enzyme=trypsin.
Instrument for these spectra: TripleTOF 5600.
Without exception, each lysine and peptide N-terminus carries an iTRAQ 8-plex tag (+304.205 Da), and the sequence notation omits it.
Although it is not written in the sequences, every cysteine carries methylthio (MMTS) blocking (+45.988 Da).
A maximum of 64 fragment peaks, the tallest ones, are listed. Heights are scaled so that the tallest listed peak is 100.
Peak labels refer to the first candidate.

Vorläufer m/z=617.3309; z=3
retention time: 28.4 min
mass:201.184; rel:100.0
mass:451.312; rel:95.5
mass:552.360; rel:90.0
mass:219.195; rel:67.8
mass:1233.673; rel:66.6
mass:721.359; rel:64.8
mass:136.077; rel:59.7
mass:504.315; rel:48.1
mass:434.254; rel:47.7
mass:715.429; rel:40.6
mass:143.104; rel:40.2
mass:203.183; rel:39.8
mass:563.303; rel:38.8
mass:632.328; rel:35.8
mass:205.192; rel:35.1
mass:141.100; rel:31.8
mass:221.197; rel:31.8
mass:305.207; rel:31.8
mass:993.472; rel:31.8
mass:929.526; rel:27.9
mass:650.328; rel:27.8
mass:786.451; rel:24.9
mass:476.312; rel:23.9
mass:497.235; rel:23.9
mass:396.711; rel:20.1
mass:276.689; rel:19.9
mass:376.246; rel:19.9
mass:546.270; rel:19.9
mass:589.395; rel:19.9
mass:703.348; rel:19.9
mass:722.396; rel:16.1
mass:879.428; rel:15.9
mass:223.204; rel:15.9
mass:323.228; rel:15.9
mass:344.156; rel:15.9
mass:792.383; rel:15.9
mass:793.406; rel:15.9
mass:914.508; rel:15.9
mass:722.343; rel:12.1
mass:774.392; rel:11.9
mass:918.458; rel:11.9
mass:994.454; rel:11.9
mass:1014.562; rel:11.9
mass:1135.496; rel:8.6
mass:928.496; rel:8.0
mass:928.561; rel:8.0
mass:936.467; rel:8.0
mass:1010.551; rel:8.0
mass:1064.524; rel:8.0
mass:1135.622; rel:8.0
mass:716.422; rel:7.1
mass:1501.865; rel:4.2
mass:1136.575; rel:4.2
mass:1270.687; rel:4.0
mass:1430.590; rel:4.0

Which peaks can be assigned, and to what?
- 451.31: y1 +K
- 552.36: y2 +T
- 276.69: y2++
- 715.43: y3 +Y
- 786.45: y4 +A
- 914.51: y6 +GA
- 434.25: b1 +E
- 563.30: b2 +E
- 650.33: b3 +S
- 721.36: b4 +A
- 879.43: b6 +AS
- 936.47: b7 +G
- 993.47: b8 +G
- 1064.52: b9 +A
- 632.33: b3-H2O
- 703.35: b4-H2O
- 774.39: b5-H2O
- 918.46: b7-H2O
- 136.08: immonium Y

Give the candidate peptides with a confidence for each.
EESAASGGAAYTK
Confidence in the match: 0.99
Other contenders: nothing close

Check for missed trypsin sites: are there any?
None present.

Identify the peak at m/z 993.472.
m/z 993.472 is assigned as b8, that is, the first 8 residues (EESAASGG), charge 1+.